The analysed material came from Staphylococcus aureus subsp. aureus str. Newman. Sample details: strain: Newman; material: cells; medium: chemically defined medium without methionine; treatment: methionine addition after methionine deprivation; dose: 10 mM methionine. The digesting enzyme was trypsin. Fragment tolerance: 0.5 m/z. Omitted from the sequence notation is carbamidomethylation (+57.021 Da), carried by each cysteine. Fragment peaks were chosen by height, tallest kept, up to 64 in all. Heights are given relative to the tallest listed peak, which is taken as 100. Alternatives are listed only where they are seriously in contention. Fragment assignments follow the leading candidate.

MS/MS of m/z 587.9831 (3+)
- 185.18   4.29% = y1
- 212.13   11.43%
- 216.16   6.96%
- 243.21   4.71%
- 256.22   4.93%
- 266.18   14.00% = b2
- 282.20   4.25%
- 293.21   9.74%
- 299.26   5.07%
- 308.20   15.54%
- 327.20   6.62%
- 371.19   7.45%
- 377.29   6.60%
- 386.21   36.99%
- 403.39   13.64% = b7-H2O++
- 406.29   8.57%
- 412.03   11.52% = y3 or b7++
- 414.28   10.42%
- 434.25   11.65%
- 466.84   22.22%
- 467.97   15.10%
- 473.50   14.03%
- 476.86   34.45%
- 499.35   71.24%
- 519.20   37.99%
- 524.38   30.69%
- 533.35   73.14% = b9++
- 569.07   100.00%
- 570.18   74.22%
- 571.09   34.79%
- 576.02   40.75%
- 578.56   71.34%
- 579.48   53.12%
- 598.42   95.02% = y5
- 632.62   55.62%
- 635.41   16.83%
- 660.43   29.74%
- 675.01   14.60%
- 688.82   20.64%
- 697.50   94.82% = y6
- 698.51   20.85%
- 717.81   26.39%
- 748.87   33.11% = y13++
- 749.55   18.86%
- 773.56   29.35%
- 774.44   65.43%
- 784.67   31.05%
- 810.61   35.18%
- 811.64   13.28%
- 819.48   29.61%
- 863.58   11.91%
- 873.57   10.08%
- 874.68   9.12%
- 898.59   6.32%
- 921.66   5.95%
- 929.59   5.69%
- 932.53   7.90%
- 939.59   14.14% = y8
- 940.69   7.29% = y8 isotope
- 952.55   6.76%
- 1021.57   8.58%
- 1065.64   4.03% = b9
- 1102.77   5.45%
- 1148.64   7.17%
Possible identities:
#1 EK[Label:13C(6)15N(2)]TIDVELEVGEQVR[Label:13C(6)15N(4)] (0.95)
Molecular formula: C62[13C]12H126N14[15N]6O28 | Precursor error: -0.0 ppm | Explained intensity: 23% | Species: Staphylococcus aureus | Precursor neutral mass: 1760.927 Da